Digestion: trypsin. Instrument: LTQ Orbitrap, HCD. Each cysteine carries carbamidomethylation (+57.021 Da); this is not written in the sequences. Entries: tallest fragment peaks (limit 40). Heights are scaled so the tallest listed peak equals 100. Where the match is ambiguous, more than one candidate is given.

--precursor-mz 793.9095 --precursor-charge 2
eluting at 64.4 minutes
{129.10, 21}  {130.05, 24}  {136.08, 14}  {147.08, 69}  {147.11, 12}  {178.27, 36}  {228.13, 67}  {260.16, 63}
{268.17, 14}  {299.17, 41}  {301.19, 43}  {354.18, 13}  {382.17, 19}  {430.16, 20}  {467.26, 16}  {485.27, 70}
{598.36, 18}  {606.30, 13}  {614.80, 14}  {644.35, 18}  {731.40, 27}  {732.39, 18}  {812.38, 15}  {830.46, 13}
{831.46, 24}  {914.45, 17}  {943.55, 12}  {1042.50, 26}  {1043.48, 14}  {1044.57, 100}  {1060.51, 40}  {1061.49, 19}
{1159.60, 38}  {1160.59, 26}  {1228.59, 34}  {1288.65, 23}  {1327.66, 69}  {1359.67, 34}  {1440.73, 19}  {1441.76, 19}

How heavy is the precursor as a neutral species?
1585.804 Da = 2 × (m/z − 1.00728).

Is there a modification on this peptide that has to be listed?
No modification to report.

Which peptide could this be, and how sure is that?
  INAEDPTTFLPSPGK - very strong

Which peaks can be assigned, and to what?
{"129.10": "y1-H2O+", "147.11": "y1+", "228.13": "b2+", "299.17": "b3+", "301.19": "y3+", "430.16": "internal-NAED", "467.26": "y5-H2O+", "485.27": "y5+", "598.36": "y6+", "1044.57": "y10+", "1159.60": "y11+", "1288.65": "y12+", "1359.67": "y13+"}

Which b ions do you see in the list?
b2 and b3.

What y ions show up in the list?
y1, y3, y5, y6, y10, y11, y12 and y13.

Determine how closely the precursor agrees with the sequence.
The theoretical m/z is 793.9067, which gives an error of +3.6 ppm.

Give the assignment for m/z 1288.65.
m/z 1288.65 is identified as y12+, representing the last 12 residues (EDPTTFLPSPGK), charge 1+.